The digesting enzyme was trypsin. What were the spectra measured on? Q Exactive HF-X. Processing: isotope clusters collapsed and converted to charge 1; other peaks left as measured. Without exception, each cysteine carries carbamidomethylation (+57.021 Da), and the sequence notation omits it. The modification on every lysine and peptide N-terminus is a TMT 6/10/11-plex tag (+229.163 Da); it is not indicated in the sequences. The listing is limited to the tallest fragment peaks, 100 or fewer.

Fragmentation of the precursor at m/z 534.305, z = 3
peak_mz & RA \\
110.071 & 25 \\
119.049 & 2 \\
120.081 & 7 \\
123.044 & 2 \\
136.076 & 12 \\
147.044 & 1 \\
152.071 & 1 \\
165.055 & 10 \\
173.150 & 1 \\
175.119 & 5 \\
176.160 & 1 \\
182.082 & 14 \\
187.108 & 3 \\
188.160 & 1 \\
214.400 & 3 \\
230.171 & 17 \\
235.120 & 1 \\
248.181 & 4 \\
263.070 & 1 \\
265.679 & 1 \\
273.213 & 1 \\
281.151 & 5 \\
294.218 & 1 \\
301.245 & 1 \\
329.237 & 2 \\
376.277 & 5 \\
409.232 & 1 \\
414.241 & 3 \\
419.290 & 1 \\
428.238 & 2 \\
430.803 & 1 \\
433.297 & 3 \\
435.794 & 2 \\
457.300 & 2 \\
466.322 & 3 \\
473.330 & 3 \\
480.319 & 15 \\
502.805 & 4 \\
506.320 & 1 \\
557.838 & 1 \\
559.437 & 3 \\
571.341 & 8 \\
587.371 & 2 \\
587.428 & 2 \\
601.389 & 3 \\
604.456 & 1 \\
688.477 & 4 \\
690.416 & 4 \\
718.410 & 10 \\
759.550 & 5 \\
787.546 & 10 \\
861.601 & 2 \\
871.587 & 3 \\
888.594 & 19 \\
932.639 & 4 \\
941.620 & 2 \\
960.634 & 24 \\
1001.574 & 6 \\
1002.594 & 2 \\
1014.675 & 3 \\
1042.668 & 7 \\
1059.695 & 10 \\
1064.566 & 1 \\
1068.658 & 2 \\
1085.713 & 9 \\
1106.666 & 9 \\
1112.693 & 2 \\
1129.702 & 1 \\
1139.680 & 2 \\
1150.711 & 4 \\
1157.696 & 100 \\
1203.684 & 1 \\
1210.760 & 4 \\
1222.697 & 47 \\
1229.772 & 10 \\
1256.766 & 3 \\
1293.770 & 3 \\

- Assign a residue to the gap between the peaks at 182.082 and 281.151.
  Observed 99.069, residue mass 99.068, matched to valine (V).

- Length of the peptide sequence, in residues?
  Peptide length = 10 residues.

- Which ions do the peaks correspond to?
  136.076 = imm Y | 182.082 = y1 | 230.171 = whole tag | 281.151 = y2 | 294.218 = b1++ | 435.794 = b4-H2O++ | 480.319 = b5++ | 559.437 = a1 | 587.428 = b1 | 688.477 = b2 | 759.550 = a3 | 787.546 = b3 | 888.594 = b4 | 941.620 = b5-H2O | 1042.668 = b6-CH4SO | 1106.666 = b6 | 1157.696 = b7-CH4SO | 1203.684 = b7-H2O | 1256.766 = b8-CH4SO

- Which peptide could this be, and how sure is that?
    KTVTAM[Oxidation]DVVY, probability 99%

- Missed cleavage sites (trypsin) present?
  Missed sites: 1, after K1.

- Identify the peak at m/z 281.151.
  m/z 281.151: y2, the last 2 residues (VY), charge 1+.

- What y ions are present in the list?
  y1 and y2.